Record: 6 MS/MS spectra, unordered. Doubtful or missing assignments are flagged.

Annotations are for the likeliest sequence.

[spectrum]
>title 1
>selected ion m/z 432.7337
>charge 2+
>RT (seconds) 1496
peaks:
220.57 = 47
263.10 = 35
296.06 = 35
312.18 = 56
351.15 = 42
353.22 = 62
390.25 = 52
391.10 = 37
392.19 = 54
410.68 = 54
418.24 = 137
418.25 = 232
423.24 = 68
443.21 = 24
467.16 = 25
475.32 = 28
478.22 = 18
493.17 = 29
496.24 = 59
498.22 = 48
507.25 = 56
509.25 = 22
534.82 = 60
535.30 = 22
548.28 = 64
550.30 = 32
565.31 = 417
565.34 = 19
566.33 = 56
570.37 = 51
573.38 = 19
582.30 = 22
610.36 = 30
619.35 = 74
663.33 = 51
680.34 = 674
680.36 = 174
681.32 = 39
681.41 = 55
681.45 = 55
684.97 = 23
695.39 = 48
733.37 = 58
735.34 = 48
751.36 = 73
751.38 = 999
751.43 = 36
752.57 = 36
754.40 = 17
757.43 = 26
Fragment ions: 263.10 = int DF, 418.24 = y4+, 548.28 = y5-NH3+, 565.31 = y5+, 680.34 = y6+, 733.37 = y7-H2O+, 751.38 = y7+
Possible sequences:
#1 IADFGVSR (prob. 75%)

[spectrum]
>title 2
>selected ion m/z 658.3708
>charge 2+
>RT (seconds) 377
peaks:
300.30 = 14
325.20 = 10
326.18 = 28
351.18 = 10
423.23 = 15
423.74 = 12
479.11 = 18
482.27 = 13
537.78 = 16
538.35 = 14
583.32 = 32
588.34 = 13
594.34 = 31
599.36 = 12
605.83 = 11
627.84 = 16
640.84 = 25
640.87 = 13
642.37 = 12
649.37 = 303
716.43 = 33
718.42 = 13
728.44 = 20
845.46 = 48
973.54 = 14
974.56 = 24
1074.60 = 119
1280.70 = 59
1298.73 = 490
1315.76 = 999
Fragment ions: 326.18 = b3-NH3+, 423.23 = y7++, 583.32 = b5-NH3+, 594.34 = y10++, 649.37 = p-H2O++, 728.44 = b6+, 845.46 = y7+, 973.54 = y8+, 1074.60 = y9+, 1315.76 = p+
Possible sequences:
#1 QITKEKNEAVR (prob. 95%)

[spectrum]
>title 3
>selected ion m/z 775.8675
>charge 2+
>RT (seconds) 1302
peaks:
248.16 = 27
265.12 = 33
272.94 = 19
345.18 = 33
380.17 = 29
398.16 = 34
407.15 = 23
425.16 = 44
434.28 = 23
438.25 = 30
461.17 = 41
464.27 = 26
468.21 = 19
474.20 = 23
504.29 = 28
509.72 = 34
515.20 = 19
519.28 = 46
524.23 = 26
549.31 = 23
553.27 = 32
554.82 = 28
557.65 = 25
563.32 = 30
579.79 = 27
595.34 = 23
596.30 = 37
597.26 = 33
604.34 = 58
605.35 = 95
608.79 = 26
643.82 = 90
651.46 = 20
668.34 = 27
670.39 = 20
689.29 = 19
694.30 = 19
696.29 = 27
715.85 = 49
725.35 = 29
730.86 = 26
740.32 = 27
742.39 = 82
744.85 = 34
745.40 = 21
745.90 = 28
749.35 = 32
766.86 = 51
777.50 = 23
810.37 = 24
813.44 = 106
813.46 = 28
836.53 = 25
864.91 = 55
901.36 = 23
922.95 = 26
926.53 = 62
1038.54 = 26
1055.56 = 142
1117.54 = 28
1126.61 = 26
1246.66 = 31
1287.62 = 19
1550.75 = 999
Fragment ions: -
Possible sequences: none found

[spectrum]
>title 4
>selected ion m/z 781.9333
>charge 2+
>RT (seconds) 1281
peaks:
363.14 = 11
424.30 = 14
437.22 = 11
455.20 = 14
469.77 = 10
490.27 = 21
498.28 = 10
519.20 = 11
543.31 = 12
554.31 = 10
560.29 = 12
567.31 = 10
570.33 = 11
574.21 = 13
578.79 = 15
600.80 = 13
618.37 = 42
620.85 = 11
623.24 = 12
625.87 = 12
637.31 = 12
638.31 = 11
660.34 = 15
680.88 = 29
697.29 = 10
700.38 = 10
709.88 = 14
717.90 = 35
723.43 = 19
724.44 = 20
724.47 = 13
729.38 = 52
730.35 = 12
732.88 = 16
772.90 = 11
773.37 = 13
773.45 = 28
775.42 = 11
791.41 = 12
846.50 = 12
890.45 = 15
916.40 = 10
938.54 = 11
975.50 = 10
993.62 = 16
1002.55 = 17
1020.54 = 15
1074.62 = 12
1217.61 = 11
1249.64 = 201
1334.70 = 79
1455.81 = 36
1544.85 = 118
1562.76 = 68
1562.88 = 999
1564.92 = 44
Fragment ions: -
Possible sequences: no confident match

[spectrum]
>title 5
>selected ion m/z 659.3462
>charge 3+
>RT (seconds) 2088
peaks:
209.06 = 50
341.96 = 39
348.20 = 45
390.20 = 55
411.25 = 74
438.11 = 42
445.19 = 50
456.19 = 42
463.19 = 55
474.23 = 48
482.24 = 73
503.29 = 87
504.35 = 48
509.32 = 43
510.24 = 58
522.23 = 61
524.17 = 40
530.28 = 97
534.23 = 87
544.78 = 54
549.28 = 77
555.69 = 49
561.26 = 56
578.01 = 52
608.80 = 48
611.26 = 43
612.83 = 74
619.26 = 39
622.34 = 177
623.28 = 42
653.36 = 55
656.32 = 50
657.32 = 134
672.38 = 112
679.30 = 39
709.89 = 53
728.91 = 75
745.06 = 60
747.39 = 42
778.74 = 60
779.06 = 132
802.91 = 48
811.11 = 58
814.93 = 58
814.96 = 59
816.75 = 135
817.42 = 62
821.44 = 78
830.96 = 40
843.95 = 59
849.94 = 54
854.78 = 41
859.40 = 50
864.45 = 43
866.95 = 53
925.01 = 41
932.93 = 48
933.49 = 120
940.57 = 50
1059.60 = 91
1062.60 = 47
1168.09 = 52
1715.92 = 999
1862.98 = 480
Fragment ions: -
Possible sequences: not identified

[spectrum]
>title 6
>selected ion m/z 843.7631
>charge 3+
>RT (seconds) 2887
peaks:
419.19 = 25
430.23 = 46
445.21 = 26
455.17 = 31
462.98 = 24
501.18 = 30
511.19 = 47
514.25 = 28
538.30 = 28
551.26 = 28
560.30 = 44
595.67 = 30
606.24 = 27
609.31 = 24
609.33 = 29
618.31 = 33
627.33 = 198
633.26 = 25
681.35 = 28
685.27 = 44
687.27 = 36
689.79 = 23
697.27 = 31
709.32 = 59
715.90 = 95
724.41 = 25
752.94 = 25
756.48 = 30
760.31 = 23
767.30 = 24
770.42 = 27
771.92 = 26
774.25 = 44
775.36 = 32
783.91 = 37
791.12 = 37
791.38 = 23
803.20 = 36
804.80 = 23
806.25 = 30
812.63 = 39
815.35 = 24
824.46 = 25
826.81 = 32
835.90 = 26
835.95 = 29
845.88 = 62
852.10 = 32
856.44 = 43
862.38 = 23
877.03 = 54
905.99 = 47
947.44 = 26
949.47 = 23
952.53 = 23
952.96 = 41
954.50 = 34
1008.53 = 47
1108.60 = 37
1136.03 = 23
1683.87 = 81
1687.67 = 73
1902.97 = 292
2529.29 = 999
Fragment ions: -
Possible sequences: no confident match

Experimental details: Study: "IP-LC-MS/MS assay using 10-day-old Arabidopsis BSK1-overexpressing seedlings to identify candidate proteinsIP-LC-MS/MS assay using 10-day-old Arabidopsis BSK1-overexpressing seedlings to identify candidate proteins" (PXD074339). Origin (species): Arabidopsis thaliana. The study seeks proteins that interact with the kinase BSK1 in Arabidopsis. Seedling proteins extracted in sucrose/Tris buffer, anti-GFP magnetic bead immunoprecipitation, DTT reduction, iodoacetamide alkylation, trypsin digestion; Easy-nLC 1200 coupled to timsTOF Pro LC-MS/MS. Conditions of this sample: material: seedlings; time: 10 days; extract: anti-GFP immunoprecipitation. Peptides were produced with trypsin as the protease. Measured on timsTOF Pro (CID).